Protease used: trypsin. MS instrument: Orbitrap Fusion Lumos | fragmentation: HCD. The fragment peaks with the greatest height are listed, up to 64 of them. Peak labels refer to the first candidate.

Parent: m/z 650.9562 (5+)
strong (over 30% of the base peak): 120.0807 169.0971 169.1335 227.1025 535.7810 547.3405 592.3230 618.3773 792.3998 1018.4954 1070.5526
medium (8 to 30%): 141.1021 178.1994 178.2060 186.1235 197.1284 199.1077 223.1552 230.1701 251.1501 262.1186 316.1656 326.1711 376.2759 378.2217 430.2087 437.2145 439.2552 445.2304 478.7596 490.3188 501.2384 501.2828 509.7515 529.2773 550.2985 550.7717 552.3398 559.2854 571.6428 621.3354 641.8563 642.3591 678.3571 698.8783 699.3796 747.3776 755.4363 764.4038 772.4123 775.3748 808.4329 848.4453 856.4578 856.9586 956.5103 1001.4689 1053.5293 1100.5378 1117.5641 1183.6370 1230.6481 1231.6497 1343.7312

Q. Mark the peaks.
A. 376.2759 -> y(1) +K[TMT6plex], 490.3188 -> y(2) +N, 547.3405 -> y(3) +G, 618.3773 -> y(4) +A, 755.4363 -> y(5) +H, 378.2217 -> y(5)(2+), 956.5103 -> y(8) +GGS, 478.7596 -> y(8)(2+), 1070.5526 -> y(9) +N, 535.7810 -> y(9)(2+), 1183.6370 -> y(10) +I, 592.3230 -> y(10)(2+), 641.8563 -> y(11)(2+) +V, 698.8783 -> y(12)(2+) +N, 772.4123 -> y(13)(2+) +F, 856.4578 -> y(15)(2+) +PA, 251.1501 -> b(2) +HI, 437.2145 -> b(4) +AD, 550.2985 -> b(5) +L, 621.3354 -> b(6) +A, 678.3571 -> b(7) +G, 792.3998 -> b(8) +N, 445.2304 -> b(9)(2+) +P, 1018.4954 -> b(10) +E, 509.7515 -> b(10)(2+), 1117.5641 -> b(11) +V, 559.2854 -> b(11)(2+), 1230.6481 -> b(12) +I, 1343.7312 -> b(13) +L, 1053.5293 -> y(9)-NH3, 775.3748 -> b(8)-NH3, 1001.4689 -> b(10)-NH3, 501.2384 -> b(10)-NH3(2+), 1100.5378 -> b(11)-NH3, 550.7717 -> b(11)-NH3(2+), 223.1552 -> a(2), 764.4038 -> a(8), 141.1021 -> internal PA-CO, 169.0971 -> internal PA, 169.1335 -> internal PV-CO, 197.1284 -> internal PV, 199.1077 -> internal PE-CO, 227.1025 -> internal PE, 262.1186 -> internal FN, 316.1656 -> internal PAF, 326.1711 -> internal PEV, 430.2087 -> internal PAFN, 439.2552 -> internal PEVI, 529.2773 -> internal PAFNV, 552.3398 -> internal PEVIL, 642.3591 -> internal PAFNVI, 120.0807 -> imm F, 230.1701 -> intact tag, 699.3796 -> y(12)(2+) isotope, 856.9586 -> y(15)(2+) isotope, 1231.6497 -> b(12) isotope

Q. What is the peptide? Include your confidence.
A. HIADLAGNPEVILPVPAFNVINGGSHAGNK[TMT6plex]
Estimated probability: 0.99